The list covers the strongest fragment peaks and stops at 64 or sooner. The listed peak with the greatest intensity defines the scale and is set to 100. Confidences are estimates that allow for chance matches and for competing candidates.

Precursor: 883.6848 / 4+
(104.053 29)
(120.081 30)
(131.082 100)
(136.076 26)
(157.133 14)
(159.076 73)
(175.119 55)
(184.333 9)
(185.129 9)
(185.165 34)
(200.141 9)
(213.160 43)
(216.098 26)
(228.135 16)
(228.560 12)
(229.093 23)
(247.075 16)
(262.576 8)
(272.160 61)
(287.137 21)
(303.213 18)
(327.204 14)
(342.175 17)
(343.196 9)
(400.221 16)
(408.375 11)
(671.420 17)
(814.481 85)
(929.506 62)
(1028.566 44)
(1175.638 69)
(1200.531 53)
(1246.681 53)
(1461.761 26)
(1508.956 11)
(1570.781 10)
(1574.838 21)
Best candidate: SAIANAEHNYEMDANNLVISQAFVDE(me)GPTLKR, 0.40 / anything else, 0.60
Precursor neutral mass: 3530.710 Da
Fragment assignments: 175.119 [y1] | 303.213 [y2] | 671.420 [y6] | 814.481 [y7] | 929.506 [y8] | 1028.566 [y9] | 1175.638 [y10] | 1246.681 [y11] | 1461.761 [y13] | 1574.838 [y14] | 159.076 [b2] | 272.160 [b3] | 343.196 [b4] | 1200.531 [b11] | 200.141 [y3-17^2+] | 327.204 [y6-18^2+] | 131.082 [a2] | 157.133 [int AI-28] | 185.129 [int AI] | 185.165 [int LV-28] | 213.160 [int LV] | 216.098 [int SQ] | 228.135 [int NL] | 229.093 [int NN] | 247.075 [int MD] | 287.137 [int SQA] | 342.175 [int NNL] | 400.221 [int ISQA] | 104.053 [M immonium] | 120.081 [F immonium] | 136.076 [Y immonium]

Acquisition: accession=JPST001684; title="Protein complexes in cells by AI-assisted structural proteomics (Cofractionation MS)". Sample from Bacillus subtilis subsp. subtilis str. 168. Experimental condition: strain: 168. Digestion: trypsin. Measurements were performed with Q Exactive as the instrument.